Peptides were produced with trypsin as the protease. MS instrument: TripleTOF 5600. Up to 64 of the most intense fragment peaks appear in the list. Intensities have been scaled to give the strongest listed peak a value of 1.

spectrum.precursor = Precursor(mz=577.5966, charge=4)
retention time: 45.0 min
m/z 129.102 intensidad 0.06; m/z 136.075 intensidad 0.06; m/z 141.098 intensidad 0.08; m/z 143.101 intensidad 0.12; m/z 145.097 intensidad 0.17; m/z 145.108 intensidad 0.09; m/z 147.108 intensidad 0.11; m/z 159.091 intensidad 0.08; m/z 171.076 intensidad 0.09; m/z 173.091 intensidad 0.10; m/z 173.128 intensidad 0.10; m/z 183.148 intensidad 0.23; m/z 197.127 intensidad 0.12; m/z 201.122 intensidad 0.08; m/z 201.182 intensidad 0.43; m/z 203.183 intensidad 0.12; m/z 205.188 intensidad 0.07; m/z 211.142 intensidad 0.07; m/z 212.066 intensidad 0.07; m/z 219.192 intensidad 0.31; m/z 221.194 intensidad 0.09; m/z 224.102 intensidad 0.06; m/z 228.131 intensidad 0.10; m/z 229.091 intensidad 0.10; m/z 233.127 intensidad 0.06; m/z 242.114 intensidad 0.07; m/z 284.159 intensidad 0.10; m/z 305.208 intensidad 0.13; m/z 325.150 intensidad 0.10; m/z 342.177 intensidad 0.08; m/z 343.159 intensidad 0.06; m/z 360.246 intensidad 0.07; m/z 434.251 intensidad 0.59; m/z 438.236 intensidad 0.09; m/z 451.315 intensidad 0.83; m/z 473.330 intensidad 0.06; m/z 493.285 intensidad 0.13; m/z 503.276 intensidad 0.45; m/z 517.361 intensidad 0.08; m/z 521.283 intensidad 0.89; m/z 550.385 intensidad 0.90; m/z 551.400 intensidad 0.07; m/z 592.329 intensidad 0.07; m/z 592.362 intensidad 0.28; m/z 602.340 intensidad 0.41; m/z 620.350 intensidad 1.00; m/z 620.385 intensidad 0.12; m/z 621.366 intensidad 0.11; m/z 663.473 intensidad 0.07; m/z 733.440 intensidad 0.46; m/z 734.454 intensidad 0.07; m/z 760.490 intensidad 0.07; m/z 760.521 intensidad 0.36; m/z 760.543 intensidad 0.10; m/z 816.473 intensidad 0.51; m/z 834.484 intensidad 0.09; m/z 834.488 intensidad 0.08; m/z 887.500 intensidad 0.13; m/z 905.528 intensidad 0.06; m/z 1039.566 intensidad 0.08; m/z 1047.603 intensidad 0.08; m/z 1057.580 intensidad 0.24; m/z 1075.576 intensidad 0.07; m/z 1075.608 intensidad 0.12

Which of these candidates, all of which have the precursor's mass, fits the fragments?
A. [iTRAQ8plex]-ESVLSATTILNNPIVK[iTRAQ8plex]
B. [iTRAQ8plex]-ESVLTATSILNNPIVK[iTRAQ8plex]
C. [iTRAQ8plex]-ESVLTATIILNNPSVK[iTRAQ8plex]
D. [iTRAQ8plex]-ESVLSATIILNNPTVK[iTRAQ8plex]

B - [iTRAQ8plex]-ESVLTATSILNNPIVK[iTRAQ8plex]. b and y ions that find a matching peak: 8 for A, 10 for B, 8 for C and 6 for D.

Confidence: secure
Fragment ions: 451.32 -> y1+, 550.39 -> y2+, 663.47 -> y3+, 760.52 -> y4+, 434.25 -> b1+, 521.28 -> b2+, 620.35 -> b3+, 733.44 -> b4+, 834.49 -> b5+, 905.53 -> b6+, 503.28 -> b2-H2O+, 602.34 -> b3-H2O+, 816.47 -> b5-H2O+, 887.50 -> b6-H2O+, 1075.61 -> b8-H2O+, 493.29 -> a2+, 592.36 -> a3+, 145.10 -> internal TA-CO, 173.09 -> internal TA, 173.13 -> internal SI-CO, 183.15 -> internal PI-CO, 201.12 -> internal SI, 211.14 -> internal PI, 229.09 -> internal NN, 342.18 -> internal LNN